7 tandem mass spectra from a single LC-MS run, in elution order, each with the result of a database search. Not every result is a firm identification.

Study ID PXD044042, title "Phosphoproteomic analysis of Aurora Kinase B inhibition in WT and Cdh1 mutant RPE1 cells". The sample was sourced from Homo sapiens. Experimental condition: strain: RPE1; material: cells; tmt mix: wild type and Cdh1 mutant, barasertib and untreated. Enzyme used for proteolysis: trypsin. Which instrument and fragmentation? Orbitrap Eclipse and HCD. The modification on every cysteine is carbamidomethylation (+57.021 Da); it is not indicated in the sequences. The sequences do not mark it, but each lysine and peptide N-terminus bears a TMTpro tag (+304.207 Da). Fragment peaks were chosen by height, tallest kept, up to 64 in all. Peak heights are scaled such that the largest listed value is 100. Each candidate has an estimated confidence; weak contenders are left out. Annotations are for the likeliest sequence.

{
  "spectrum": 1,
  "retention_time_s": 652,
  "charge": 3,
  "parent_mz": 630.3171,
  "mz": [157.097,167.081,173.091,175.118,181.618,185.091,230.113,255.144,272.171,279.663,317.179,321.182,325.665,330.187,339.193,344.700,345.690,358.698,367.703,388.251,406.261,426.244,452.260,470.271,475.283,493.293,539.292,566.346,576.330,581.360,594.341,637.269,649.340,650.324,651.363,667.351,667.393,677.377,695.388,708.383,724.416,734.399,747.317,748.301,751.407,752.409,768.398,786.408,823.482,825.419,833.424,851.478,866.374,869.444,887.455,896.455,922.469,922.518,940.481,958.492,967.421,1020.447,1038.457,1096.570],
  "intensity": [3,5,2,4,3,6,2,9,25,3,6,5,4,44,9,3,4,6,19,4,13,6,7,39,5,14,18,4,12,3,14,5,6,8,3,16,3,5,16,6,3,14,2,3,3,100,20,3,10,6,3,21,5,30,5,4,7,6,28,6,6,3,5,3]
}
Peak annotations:
mz,ion
175.118,y1
272.171,y2
470.271,y4
637.269,y5
866.374,y7
967.421,y8
1038.457,y9
406.261,b1
493.293,b2
594.341,b3
695.388,b4
752.409,b5
851.478,b6
922.518,b7
255.144,y2-NH3
452.260,y4-H2O
539.292,y5-H3PO4
667.351,y6-H3PO4
747.317,y6-H2O
748.301,y6-NH3
768.398,y7-H3PO4
869.444,y8-H3PO4
940.481,y9-H3PO4
1020.447,y9-H2O
1096.570,y11-H3PO4
475.283,b2-H2O
576.330,b3-H2O
677.377,b4-H2O
734.399,b5-H2O
566.346,a3
667.393,a4
724.416,a5
823.482,a6
157.097,int GV
173.091,int AT
230.113,int TQ
Ranking:
- TSTTGVATTQS[Phospho]PTPR (0.95)

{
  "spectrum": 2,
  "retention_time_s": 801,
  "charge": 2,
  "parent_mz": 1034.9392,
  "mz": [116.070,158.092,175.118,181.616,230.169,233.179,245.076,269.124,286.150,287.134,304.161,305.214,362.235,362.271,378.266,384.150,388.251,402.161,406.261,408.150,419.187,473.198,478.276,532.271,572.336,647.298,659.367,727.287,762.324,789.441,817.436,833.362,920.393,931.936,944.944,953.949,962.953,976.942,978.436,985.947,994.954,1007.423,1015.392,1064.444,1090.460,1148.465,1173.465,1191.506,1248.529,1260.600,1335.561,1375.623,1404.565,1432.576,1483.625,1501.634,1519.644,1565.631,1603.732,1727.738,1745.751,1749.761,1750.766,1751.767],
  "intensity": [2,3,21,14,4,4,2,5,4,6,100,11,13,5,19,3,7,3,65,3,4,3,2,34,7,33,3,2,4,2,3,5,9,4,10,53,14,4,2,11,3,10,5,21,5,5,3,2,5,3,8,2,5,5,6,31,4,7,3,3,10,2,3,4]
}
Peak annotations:
mz,ion
175.118,y1
304.161,y2
419.187,y3
532.271,y4
647.298,y5
762.324,y6
833.362,y7
920.393,y8
1007.423,y9
406.261,b1
158.092,y1-NH3
286.150,y2-H2O
287.134,y2-NH3
402.161,y3-NH3
1090.460,y10-CH4SO
1191.506,y11-CH4SO
1248.529,y12-CH4SO
1335.561,y13-CH4SO
1565.631,y15-H3PO4
572.336,b3-H3PO4
659.367,b4-H3PO4
817.436,b6-H3PO4
1404.565,b11-H2O
378.266,a1
985.947,p-H3PO4^2
245.076,int DE
305.214,cleaved tag
Ranking:
- TPS[Phospho]SGTM[Oxidation]SSADDLDER (0.65)
- TPSS[Phospho]GTM[Oxidation]SSADDLDER (0.25)
- TPSSGT[Phospho]M[Oxidation]SSADDLDER (0.10)

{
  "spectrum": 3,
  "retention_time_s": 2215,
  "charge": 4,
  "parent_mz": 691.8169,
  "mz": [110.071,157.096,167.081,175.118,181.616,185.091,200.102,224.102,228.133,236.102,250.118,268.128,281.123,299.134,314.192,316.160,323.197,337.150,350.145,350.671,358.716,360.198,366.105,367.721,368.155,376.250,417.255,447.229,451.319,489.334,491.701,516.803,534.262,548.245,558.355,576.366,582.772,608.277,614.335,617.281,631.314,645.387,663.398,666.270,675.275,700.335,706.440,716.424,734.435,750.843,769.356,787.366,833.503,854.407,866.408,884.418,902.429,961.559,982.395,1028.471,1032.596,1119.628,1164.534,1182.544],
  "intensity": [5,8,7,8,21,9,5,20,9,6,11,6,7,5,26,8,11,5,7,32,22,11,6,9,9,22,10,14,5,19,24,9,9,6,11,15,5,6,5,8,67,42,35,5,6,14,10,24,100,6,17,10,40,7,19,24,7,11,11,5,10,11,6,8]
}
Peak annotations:
mz,ion
175.118,y1
360.198,y3
447.229,y4
534.262,y5
631.314,y6
316.160,y6^2
982.395,y9
491.701,y9^2
376.250,b1
489.334,b2
576.366,b3
663.398,b4
734.435,b5
833.503,b6
961.559,b7
1032.596,b8
1119.628,b9
700.335,y7-H3PO4
350.671,y7-H3PO4^2
787.366,y8-H3PO4
884.418,y9-H3PO4
1028.471,y11-H3PO4
1182.544,y13-H3PO4
675.275,y14-H3PO4^2
558.355,b3-H2O
645.387,b4-H2O
716.424,b5-H2O
706.440,a5
157.096,int SP-CO
167.081,int SP-H2O
185.091,int SP
200.102,int QA
228.133,int VQ
299.134,int PGGS
366.105,int PTS[Phospho]
Ranking:
- ALSSAVQASPTS[Phospho]PGGSPSS[Phospho]PSSGQR (0.90)

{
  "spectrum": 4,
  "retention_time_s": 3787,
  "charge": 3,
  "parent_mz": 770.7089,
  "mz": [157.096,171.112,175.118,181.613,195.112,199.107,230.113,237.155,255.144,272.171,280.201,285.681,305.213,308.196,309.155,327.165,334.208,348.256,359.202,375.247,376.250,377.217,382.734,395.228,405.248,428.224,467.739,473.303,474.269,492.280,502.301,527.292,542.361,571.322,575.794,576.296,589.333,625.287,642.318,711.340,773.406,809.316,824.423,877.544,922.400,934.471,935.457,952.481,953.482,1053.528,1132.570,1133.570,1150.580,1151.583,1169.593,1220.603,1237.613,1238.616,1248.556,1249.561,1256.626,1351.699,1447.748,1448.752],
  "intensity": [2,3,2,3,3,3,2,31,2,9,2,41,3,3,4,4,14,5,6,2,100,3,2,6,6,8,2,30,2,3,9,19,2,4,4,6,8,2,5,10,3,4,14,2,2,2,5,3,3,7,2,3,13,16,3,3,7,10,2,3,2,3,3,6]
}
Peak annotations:
mz,ion
175.118,y1
272.171,y2
359.202,y3
376.250,b1
473.303,b2
877.544,b6
255.144,y2-NH3
428.224,y4-H3PO4
527.292,y5-H3PO4
642.318,y6-H3PO4
809.316,y7-H3PO4
922.400,y8-H3PO4
1248.556,y11-H3PO4
348.256,a1
542.361,a3
308.196,int PPI
309.155,int PTQ-H2O
327.165,int PTQ
395.228,int PPIS
405.248,int PPPI
492.280,int PPPIS
502.301,int PPPPI
589.333,int PPPPIS
305.213,cleaved tag
1249.561,y11-H3PO4 isotope
Ranking:
- APPPPISPTQLS[Phospho]DVS[Phospho]SPR (0.85)
- APPPPISPTQLS[Phospho]DVSS[Phospho]PR (0.05)

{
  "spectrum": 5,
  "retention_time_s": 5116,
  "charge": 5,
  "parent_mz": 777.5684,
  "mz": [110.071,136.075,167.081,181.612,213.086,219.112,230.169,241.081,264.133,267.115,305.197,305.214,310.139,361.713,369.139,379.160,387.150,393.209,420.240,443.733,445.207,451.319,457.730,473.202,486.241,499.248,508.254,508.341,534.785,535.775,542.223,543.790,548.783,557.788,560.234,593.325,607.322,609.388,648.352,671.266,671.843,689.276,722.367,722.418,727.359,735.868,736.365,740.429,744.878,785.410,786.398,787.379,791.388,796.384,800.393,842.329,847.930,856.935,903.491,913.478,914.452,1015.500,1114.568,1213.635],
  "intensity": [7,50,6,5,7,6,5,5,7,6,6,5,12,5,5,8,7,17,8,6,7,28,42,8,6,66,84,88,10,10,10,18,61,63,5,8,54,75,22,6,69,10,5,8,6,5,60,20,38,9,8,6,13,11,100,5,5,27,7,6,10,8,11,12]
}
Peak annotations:
mz,ion
451.319,y1
508.341,y2
609.388,y3
305.197,y3^2
740.429,y4
903.491,y5
796.384,y11^2
420.240,b1
648.352,b3
785.410,b4
393.209,b4^2
914.452,b5
457.730,b5^2
1015.500,b6
508.254,b6^2
1114.568,b7
557.788,b7^2
1213.635,b8
607.322,b8^2
671.843,b9^2
736.365,b10^2
800.393,b11^2
856.935,b12^2
913.478,b13^2
722.418,y4-H2O
361.713,y4-H2O^2
443.733,y5-NH3^2
787.379,y11-H2O^2
499.248,b6-H2O^2
548.783,b7-H2O^2
727.359,b10-H2O^2
791.388,b11-H2O^2
847.930,b12-H2O^2
213.086,int PD
310.139,int PPD
369.139,int EEQ-H2O
387.150,int EEQ
473.202,int PPDY
560.234,int PPDYS
689.276,int PPDYSE
110.071,imm. H
136.075,imm. Y
305.214,cleaved tag
Ranking:
- DIDHETVVEEQIIGENS[Phospho]PPDYSEYMTGK (0.60)
- DIDHETVVEEQIIGENSPPDY[Phospho]SEYMTGK (0.25)
- DIDHETVVEEQIIGENSPPDYS[Phospho]EYMTGK (0.10)

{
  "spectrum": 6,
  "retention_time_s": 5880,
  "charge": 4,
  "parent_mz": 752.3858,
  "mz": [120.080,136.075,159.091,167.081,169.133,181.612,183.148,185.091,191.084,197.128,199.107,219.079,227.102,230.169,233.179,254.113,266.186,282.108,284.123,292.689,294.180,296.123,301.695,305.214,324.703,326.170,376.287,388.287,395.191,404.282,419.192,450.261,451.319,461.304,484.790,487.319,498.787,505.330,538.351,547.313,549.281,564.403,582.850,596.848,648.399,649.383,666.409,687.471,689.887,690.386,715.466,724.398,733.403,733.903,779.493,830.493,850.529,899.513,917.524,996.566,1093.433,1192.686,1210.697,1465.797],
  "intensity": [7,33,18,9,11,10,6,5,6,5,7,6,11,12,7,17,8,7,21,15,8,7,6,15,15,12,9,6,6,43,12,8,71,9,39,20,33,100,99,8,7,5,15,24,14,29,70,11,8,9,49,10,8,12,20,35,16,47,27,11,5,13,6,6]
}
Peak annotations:
mz,ion
451.319,y1
538.351,y2
666.409,y3
779.493,y4
850.529,y5
404.282,b1
505.330,b2
715.466,b4
830.493,b5
648.399,y3-H2O
649.383,y3-NH3
324.703,y3-H2O^2
487.319,b2-H2O
899.513,b6-H3PO4
996.566,b7-H3PO4
1192.686,b9-H3PO4
1465.797,b11-H3PO4
376.287,a1
687.471,a4
167.081,int SP-H2O
169.133,int PV-CO
185.091,int SP
191.084,int M[Oxidation]A-CO
197.128,int PV
199.107,int TP
219.079,int M[Oxidation]A
227.102,int PE
284.123,int PEG
294.180,int PPV
326.170,int PID
136.075,imm. Y
159.091,imm. W
305.214,cleaved tag
Ranking:
- VTPIDS[Phospho]PPVWSPEGYM[Oxidation]ALQSK (0.99)

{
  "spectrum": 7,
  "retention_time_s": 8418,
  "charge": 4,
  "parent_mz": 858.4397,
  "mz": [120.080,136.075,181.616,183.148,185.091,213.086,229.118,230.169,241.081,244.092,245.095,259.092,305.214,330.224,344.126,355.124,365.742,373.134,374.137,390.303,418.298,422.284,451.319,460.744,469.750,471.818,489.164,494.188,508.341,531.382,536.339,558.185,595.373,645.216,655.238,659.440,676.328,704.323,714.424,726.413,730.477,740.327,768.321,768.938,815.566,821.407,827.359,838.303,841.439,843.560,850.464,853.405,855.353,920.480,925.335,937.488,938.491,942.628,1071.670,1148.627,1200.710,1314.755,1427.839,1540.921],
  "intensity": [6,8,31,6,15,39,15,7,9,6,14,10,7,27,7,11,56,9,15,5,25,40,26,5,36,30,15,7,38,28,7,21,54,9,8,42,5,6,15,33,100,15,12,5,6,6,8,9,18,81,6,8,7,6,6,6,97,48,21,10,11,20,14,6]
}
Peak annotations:
mz,ion
451.319,y1
508.341,y2
595.373,y3
726.413,y4
841.439,y5
938.491,y6
469.750,y6^2
1148.627,y8
418.298,b1
531.382,b2
659.440,b3
730.477,b4
843.560,b5
942.628,b6
1071.670,b7
1200.710,b8
1314.755,b9
1427.839,b10
1540.921,b11
920.480,y6-H2O
460.744,y6-H2O^2
853.405,y13-H3PO4^2
390.303,a1
815.566,a5
185.091,int SP
213.086,int PD
229.118,int VE
241.081,int EE-H2O
244.092,int EN
245.095,int PM[Oxidation]
259.092,int EE
344.126,int PDM
355.124,int EEN-H2O
373.134,int EEN
374.137,int PM[Oxidation]E
489.164,int PM[Oxidation]ED
305.214,cleaved tag
Ranking:
- LLQALVEENIISPM[Oxidation]EDS[Phospho]PIPDMSGK (0.75)
- LLQALVEENIIS[Phospho]PM[Oxidation]EDSPIPDMSGK (0.25)